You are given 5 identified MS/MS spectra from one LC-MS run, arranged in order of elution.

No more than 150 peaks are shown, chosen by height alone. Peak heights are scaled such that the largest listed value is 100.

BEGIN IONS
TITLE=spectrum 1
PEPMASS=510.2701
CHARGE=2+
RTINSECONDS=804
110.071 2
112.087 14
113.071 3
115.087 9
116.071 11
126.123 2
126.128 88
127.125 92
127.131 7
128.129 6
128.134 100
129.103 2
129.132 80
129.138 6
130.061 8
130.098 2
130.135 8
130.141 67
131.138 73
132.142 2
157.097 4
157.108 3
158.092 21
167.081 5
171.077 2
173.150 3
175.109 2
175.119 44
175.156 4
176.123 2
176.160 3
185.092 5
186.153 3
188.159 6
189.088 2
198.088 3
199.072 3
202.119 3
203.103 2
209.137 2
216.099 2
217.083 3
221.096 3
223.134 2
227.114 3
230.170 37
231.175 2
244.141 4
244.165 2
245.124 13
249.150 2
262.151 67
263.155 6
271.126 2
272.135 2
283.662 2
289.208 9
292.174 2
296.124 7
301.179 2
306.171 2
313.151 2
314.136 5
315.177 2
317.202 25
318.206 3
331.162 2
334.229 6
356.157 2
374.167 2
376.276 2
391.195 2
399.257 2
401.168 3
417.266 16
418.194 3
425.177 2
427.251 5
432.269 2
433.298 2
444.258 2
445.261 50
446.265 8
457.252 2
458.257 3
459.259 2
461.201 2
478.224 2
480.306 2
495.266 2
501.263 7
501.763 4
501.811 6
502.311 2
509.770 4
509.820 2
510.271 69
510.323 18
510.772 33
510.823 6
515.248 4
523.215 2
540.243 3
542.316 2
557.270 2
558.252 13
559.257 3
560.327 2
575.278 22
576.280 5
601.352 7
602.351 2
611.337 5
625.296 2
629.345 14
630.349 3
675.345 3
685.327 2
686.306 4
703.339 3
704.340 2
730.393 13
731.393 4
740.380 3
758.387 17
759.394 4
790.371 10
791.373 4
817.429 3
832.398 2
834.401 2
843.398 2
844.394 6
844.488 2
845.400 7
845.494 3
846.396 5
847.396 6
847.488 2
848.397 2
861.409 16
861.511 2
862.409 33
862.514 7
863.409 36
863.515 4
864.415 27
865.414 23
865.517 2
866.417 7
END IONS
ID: (tmt)-SQPSESR
Match probability: 99%
Calculated mass: 1018.5246 Da
Peak assignments: 175.119 -> y1 | 262.151 -> y2 | 391.195 -> y3 | 478.224 -> y4 | 575.278 -> y5 | 703.339 -> y6 | 317.202 -> b1 | 445.261 -> b2 | 542.316 -> b3 | 629.345 -> b4 | 758.387 -> b5 | 157.108 -> y1-H2O | 158.092 -> y1-NH3 | 244.141 -> y2-H2O | 245.124 -> y2-NH3 | 374.167 -> y3-NH3 | 461.201 -> y4-NH3 | 557.270 -> y5-H2O | 558.252 -> y5-NH3 | 685.327 -> y6-H2O | 686.306 -> y6-NH3 | 427.251 -> b2-H2O | 611.337 -> b4-H2O | 740.380 -> b5-H2O | 289.208 -> a1 | 417.266 -> a2 | 601.352 -> a4 | 730.393 -> a5 | 501.263 -> precursor-H2O²⁺ | 510.271 -> precursor²⁺ | 157.097 -> internal-PS-CO | 167.081 -> internal-PS-H2O | 185.092 -> internal-PS | 189.088 -> internal-SE-CO | 199.072 -> internal-SE-H2O | 217.083 -> internal-SE | 296.124 -> internal-PSE-H2O | 313.151 -> internal-QPS | 314.136 -> internal-PSE | 401.168 -> internal-PSES | 112.087 -> imm. R-NH3 | 230.170 -> tag ion | 126.123 -> reporter | 126.128 -> reporter | 127.125 -> reporter | 127.131 -> reporter | 128.129 -> reporter | 128.134 -> reporter | 129.132 -> reporter | 129.138 -> reporter | 130.135 -> reporter | 130.141 -> reporter | 131.138 -> reporter | 132.142 -> reporter M+1 | 176.123 -> y1 M+1 | 231.175 -> tag ion M+1 | 263.155 -> y2 M+1 | 318.206 -> b1 M+1 | 446.265 -> b2 M+1 | 501.763 -> precursor-H2O²⁺ M+1 | 510.772 -> precursor²⁺ M+1 | 559.257 -> y5-NH3 M+1 | 576.280 -> y5 M+1 | 602.351 -> a4 M+1 | 630.349 -> b4 M+1 | 704.340 -> y6 M+1 | 731.393 -> a5 M+1 | 759.394 -> b5 M+1

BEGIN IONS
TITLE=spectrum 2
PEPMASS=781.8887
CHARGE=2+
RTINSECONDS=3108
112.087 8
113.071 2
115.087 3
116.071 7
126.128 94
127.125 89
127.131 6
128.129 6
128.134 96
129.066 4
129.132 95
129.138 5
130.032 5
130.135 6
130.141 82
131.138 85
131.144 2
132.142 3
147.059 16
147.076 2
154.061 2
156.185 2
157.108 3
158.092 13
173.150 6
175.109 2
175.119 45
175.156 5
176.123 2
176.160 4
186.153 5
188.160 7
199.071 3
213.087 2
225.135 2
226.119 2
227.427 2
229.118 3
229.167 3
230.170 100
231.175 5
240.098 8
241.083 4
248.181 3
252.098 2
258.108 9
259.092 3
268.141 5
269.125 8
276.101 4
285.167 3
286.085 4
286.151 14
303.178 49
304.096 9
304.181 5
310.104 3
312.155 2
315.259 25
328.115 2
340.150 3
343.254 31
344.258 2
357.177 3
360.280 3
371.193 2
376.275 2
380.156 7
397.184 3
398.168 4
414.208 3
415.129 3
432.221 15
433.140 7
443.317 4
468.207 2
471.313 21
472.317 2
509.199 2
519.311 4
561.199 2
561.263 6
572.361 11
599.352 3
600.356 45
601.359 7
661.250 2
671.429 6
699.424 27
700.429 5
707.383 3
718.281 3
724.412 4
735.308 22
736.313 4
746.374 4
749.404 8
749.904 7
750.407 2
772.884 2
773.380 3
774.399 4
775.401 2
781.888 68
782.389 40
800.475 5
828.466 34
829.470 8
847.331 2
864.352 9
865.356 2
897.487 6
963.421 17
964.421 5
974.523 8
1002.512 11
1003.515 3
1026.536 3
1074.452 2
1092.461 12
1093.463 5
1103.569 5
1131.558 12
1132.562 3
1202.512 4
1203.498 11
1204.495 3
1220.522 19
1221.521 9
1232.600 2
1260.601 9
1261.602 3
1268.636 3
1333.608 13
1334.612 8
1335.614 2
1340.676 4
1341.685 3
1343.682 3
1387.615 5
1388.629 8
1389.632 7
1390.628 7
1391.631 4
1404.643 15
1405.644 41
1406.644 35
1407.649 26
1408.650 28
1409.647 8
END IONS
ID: [+229.1629]-LQEVEC[+71.0371]EEQR
Match probability: 90%
Peak assignments: 175.119 -> y1 | 303.178 -> y2 | 432.221 -> y3 | 561.263 -> y4 | 735.308 -> y5 | 864.352 -> y6 | 963.421 -> y7 | 1092.461 -> y8 | 1220.522 -> y9 | 343.254 -> b1 | 471.313 -> b2 | 600.356 -> b3 | 699.424 -> b4 | 828.466 -> b5 | 1002.512 -> b6 | 1131.558 -> b7 | 1260.601 -> b8 | 157.108 -> y1-H2O | 158.092 -> y1-NH3 | 285.167 -> y2-H2O | 286.151 -> y2-NH3 | 414.208 -> y3-H2O | 718.281 -> y5-NH3 | 847.331 -> y6-NH3 | 1074.452 -> y8-H2O | 1202.512 -> y9-H2O | 1203.498 -> y9-NH3 | 315.259 -> a1 | 443.317 -> a2 | 572.361 -> a3 | 671.429 -> a4 | 800.475 -> a5 | 974.523 -> a6 | 1232.600 -> a8 | 772.884 -> precursor-H2O²⁺ | 773.380 -> precursor-NH3²⁺ | 781.888 -> precursor²⁺ | 229.118 -> internal-EV | 240.098 -> internal-QE-H2O | 241.083 -> internal-EE-H2O | 258.108 -> internal-QE | 259.092 -> internal-EE | 276.101 -> internal-EC[+71.0371]-CO | 286.085 -> internal-EC[+71.0371]-H2O | 304.096 -> internal-EC[+71.0371] | 357.177 -> internal-QEV | 415.129 -> internal-EC[+71.0371]E-H2O | 433.140 -> internal-EC[+71.0371]E | 561.199 -> internal-C[+71.0371]EEQ | 112.087 -> imm. R-NH3 | 230.170 -> tag ion | 126.128 -> reporter | 127.125 -> reporter | 127.131 -> reporter | 128.129 -> reporter | 128.134 -> reporter | 129.132 -> reporter | 129.138 -> reporter | 130.135 -> reporter | 130.141 -> reporter | 131.138 -> reporter | 131.144 -> reporter | 132.142 -> reporter M+1 | 176.123 -> y1 M+1 | 231.175 -> tag ion M+1 | 304.181 -> y2 M+1 | 344.258 -> b1 M+1 | 472.317 -> b2 M+1 | 601.359 -> b3 M+1 | 700.429 -> b4 M+1 | 736.313 -> y5 M+1 | 782.389 -> precursor²⁺ M+1 | 829.470 -> b5 M+1 | 865.356 -> y6 M+1 | 964.421 -> y7 M+1 | 1003.515 -> b6 M+1 | 1093.463 -> y8 M+1 | 1132.562 -> b7 M+1 | 1204.495 -> y9-NH3 M+1 | 1221.521 -> y9 M+1 | 1261.602 -> b8 M+1

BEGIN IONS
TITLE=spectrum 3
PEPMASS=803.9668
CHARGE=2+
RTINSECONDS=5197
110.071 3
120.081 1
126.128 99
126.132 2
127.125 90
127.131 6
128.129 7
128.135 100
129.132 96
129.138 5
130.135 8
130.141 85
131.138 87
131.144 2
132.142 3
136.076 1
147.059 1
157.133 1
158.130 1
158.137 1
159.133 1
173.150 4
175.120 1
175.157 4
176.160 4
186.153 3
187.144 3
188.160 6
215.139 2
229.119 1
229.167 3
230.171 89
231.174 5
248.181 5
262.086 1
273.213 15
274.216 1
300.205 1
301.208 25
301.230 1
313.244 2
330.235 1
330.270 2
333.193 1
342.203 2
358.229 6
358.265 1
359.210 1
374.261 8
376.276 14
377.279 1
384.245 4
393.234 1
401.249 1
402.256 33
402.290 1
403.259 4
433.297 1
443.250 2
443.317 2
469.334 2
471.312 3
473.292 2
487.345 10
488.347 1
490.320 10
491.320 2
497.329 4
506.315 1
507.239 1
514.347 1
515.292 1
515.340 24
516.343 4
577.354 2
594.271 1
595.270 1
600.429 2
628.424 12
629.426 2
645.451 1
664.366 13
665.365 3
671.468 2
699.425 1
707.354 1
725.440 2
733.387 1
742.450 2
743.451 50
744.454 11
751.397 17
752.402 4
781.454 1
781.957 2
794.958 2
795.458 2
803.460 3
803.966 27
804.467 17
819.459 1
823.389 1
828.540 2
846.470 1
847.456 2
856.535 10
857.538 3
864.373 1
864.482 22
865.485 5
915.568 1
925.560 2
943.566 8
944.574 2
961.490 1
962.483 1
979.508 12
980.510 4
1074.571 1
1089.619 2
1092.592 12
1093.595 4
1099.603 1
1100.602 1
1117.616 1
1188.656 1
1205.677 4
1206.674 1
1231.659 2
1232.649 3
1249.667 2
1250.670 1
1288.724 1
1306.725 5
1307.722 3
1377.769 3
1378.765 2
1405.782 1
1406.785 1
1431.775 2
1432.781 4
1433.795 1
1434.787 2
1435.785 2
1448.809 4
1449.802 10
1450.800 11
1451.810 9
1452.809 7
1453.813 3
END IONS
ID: [+229.1629]-ATILDLSC[+71.0371]NK[+229.1629]
Match probability: 90%
Peak assignments: 376.276 -> y1 | 490.320 -> y2 | 664.366 -> y3 | 751.397 -> y4 | 864.482 -> y5 | 979.508 -> y6 | 1092.592 -> y7 | 1205.677 -> y8 | 1306.725 -> y9 | 301.208 -> b1 | 402.256 -> b2 | 515.340 -> b3 | 628.424 -> b4 | 743.451 -> b5 | 856.535 -> b6 | 943.566 -> b7 | 1117.616 -> b8 | 1231.659 -> b9 | 358.265 -> y1-H2O | 473.292 -> y2-NH3 | 733.387 -> y4-H2O | 846.470 -> y5-H2O | 847.456 -> y5-NH3 | 961.490 -> y6-H2O | 962.483 -> y6-NH3 | 1188.656 -> y8-NH3 | 1288.724 -> y9-H2O | 384.245 -> b2-H2O | 497.329 -> b3-H2O | 725.440 -> b5-H2O | 925.560 -> b7-H2O | 1099.603 -> b8-H2O | 273.213 -> a1 | 374.261 -> a2 | 487.345 -> a3 | 600.429 -> a4 | 828.540 -> a6 | 915.568 -> a7 | 1089.619 -> a8 | 794.958 -> precursor-H2O²⁺ | 803.966 -> precursor²⁺ | 187.144 -> internal-TI-CO | 215.139 -> internal-TI | 229.119 -> internal-LD | 262.086 -> internal-SC[+71.0371] | 342.203 -> internal-ILD | 443.250 -> internal-TILD | 230.171 -> tag ion | 126.128 -> reporter | 126.132 -> reporter | 127.125 -> reporter | 127.131 -> reporter | 128.129 -> reporter | 128.135 -> reporter | 129.132 -> reporter | 129.138 -> reporter | 130.135 -> reporter | 130.141 -> reporter | 131.138 -> reporter | 131.144 -> reporter | 132.142 -> reporter M+1 | 231.174 -> tag ion M+1 | 274.216 -> a1 M+1 | 377.279 -> y1 M+1 | 403.259 -> b2 M+1 | 488.347 -> a3 M+1 | 491.320 -> y2 M+1 | 516.343 -> b3 M+1 | 629.426 -> b4 M+1 | 665.365 -> y3 M+1 | 744.454 -> b5 M+1 | 752.402 -> y4 M+1 | 795.458 -> precursor-H2O²⁺ M+1 | 804.467 -> precursor²⁺ M+1 | 857.538 -> b6 M+1 | 865.485 -> y5 M+1 | 944.574 -> b7 M+1 | 980.510 -> y6 M+1 | 1093.595 -> y7 M+1 | 1100.602 -> b8-H2O M+1 | 1206.674 -> y8 M+1 | 1307.722 -> y9 M+1

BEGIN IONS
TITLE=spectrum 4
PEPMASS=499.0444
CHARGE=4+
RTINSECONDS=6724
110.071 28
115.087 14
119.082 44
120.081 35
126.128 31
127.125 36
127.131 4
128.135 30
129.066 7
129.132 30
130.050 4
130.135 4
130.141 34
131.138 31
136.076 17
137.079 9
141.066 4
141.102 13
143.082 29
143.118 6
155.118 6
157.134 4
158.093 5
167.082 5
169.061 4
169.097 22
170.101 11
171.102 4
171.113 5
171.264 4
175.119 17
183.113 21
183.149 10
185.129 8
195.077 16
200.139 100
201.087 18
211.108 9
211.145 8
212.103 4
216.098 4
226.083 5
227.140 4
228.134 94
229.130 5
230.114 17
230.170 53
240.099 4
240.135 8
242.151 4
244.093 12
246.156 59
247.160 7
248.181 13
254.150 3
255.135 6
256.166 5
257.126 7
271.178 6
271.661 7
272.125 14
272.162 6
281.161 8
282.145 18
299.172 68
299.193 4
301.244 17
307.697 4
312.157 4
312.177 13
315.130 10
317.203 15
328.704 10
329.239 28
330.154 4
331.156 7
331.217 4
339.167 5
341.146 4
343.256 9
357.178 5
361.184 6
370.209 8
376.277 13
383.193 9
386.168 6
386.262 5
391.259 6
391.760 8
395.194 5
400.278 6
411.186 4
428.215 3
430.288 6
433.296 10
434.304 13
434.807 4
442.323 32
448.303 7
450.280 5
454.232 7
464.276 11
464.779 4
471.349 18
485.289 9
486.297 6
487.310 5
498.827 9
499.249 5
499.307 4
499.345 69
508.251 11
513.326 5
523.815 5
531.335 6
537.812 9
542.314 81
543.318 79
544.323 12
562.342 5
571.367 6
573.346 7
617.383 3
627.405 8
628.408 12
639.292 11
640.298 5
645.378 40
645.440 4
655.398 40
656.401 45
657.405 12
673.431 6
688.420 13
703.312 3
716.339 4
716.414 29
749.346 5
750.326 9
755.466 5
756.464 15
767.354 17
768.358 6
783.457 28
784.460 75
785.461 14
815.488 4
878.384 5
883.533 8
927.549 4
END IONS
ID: (tmt)-RIDALEFLPFEGK(tmt)
Match probability: 90%
Calculated mass: 1992.1450 Da
Peak assignments: 376.277 -> y1 | 433.296 -> y2 | 562.342 -> y3 | 307.697 -> b3²⁺ | 927.549 -> b6 | 464.276 -> b6²⁺ | 537.812 -> b7²⁺ | 716.414 -> b10²⁺ | 120.081 -> imm. F | 230.170 -> tag ion | 126.128 -> reporter | 127.125 -> reporter | 127.131 -> reporter | 128.135 -> reporter | 129.132 -> reporter | 130.135 -> reporter | 130.141 -> reporter | 131.138 -> reporter | 464.779 -> b6²⁺ M+1

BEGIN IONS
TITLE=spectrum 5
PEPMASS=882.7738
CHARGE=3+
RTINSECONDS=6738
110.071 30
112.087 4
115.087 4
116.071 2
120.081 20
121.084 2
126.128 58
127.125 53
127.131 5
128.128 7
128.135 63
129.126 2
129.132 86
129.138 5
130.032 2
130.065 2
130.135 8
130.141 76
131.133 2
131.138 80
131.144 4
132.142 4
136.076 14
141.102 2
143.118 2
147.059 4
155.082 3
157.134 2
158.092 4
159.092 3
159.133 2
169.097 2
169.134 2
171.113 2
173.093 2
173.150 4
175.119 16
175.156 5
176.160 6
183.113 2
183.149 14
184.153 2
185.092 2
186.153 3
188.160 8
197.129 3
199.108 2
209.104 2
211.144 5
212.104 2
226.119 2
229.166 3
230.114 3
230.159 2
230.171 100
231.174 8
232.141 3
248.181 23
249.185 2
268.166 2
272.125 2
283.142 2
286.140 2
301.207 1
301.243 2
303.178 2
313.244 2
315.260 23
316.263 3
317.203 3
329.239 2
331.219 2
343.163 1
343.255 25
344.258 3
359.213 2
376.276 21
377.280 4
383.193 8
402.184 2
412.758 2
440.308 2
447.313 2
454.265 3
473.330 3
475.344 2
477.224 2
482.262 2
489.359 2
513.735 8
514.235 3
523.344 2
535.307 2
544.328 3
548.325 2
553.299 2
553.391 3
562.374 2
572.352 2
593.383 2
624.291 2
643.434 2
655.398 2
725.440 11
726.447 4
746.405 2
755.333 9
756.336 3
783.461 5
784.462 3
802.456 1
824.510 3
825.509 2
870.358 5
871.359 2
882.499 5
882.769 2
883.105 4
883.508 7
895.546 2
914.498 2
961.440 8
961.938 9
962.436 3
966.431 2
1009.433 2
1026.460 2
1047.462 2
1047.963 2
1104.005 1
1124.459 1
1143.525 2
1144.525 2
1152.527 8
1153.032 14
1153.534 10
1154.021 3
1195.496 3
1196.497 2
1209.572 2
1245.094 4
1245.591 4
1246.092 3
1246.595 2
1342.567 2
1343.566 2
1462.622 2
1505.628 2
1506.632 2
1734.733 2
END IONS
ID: [+229.1629]-LPIGDVATQYFADRDMFC[+71.0371]AGR
Match probability: 90%
Peak assignments: 175.119 -> y1 | 232.141 -> y2 | 303.178 -> y3 | 477.224 -> y4 | 624.291 -> y5 | 755.333 -> y6 | 870.358 -> y7 | 1026.460 -> y8 | 513.735 -> y8²⁺ | 961.440 -> y16²⁺ | 1047.462 -> y18²⁺ | 1104.005 -> y19²⁺ | 1152.527 -> y20²⁺ | 343.255 -> b1 | 440.308 -> b2 | 553.391 -> b3 | 725.440 -> b5 | 824.510 -> b6 | 895.546 -> b7 | 158.092 -> y1-NH3 | 1009.433 -> y8-NH3 | 1124.459 -> y9-NH3 | 1195.496 -> y10-NH3 | 1342.567 -> y11-NH3 | 1505.628 -> y12-NH3 | 1734.733 -> y14-NH3 | 1143.525 -> y20-H2O²⁺ | 315.260 -> a1 | 882.769 -> precursor³⁺ | 268.166 -> internal-PIG | 272.125 -> internal-GDV | 286.140 -> internal-IGD | 343.163 -> internal-GDVA | 383.193 -> internal-PIGD | 482.262 -> internal-PIGDV | 553.299 -> internal-PIGDVA | 112.087 -> imm. R-NH3 | 120.081 -> imm. F | 136.076 -> imm. Y | 230.171 -> tag ion | 126.128 -> reporter | 127.125 -> reporter | 127.131 -> reporter | 128.128 -> reporter | 128.135 -> reporter | 129.126 -> reporter | 129.132 -> reporter | 129.138 -> reporter | 130.135 -> reporter | 130.141 -> reporter | 131.133 -> reporter | 131.138 -> reporter | 131.144 -> reporter | 121.084 -> imm. F M+1 | 132.142 -> reporter M+1 | 231.174 -> tag ion M+1 | 316.263 -> a1 M+1 | 344.258 -> b1 M+1 | 514.235 -> y8²⁺ M+1 | 726.447 -> b5 M+1 | 756.336 -> y6 M+1 | 825.509 -> b6 M+1 | 871.359 -> y7 M+1 | 883.105 -> precursor³⁺ M+1 | 961.938 -> y16²⁺ M+1 | 962.436 -> y16²⁺ M+2 | 1047.963 -> y18²⁺ M+1 | 1153.032 -> y20²⁺ M+1 | 1153.534 -> y20²⁺ M+2 | 1196.497 -> y10-NH3 M+1 | 1343.566 -> y11-NH3 M+1 | 1506.632 -> y12-NH3 M+1

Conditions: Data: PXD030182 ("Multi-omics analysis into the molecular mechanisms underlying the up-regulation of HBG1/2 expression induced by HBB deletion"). Origin (species): Homo sapiens. Sample details: strain: HUDEP2; material: cells; mixed conditions: wild type and HBB knockout. enzyme=trypsin. Spectra were recorded on LTQ Orbitrap using HCD fragmentation.